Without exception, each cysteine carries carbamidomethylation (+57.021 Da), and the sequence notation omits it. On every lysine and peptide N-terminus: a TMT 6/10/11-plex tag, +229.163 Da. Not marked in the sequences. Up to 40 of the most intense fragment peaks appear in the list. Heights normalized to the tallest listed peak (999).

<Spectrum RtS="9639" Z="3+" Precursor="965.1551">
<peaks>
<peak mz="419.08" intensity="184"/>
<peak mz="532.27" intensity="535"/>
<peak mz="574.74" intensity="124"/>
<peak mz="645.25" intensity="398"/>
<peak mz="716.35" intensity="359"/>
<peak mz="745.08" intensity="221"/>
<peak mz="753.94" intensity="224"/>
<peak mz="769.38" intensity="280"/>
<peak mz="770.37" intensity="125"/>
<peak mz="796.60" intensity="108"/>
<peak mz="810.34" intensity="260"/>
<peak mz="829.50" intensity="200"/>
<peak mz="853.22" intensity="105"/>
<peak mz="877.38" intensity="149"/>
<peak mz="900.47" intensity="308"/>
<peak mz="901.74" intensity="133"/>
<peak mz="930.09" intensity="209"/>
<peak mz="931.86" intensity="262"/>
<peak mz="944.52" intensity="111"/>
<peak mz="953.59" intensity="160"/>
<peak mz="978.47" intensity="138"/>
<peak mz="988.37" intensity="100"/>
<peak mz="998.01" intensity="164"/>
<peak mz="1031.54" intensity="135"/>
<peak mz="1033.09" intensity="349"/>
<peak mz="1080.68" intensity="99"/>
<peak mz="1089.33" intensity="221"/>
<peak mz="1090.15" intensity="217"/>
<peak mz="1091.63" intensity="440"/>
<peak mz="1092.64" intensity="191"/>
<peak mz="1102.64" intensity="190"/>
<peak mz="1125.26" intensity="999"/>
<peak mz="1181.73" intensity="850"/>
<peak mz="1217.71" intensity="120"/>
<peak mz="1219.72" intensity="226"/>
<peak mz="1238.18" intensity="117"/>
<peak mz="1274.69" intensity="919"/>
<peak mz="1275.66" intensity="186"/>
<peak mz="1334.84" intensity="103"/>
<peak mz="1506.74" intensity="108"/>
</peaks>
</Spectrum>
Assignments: y3 (419.08), y4 (532.27), y5 (645.25), y6 (716.35), y7 (829.50), y8 (900.47), y9 (1031.54), y10 (1102.64), y11 (1217.71), y12 (1274.69), y18^2+ (901.74), b6 (877.38), b7 (978.47), b8 (1091.63), b10 (1219.72), b11 (1334.84), b13 (1506.74), b13^2+ (753.94), b14^2+ (810.34), b17^2+ (931.86), b19^2+ (1033.09), b21^2+ (1125.26), b22^2+ (1181.73), b23^2+ (1238.18), b13-18^2+ (745.08), b20-18^2+ (1080.68), b8 M+1 (1092.64), y12 M+1 (1275.66)
Possible peptides:
#1 LM(ox)ATNTTLGADN(deam)GIGDAMALAILEDR - 95%
Elemental formula: C118[13C]4H206N31[15N]O44S2
Theoretical neutral mass: 2892.4412 Da
Precursor error: +0.8 ppm
Explained intensity: 81%
Cleavages seen: 16 of 25
Protein: Aminoacyl-histidine dipeptidase (PAPYR_4967, A0ABQ8UIW2)
Location: 113-138
Neutral mass: 2892.443 Da
Order taken from the database: L1-T6, G9-A10, N12-G13, E24-R26

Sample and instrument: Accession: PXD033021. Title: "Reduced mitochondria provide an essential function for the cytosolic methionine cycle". In terms of species, the sample is from Paratrimastix pyriformis. Conditions of this sample: material: cells; tmt channels: differential centrifugation subcellular fractions (LOPIT). Protease: trypsin. Fragmentation: CID; instrument: Orbitrap Fusion. The fragment scans are low resolution (about ±0.5 m/z).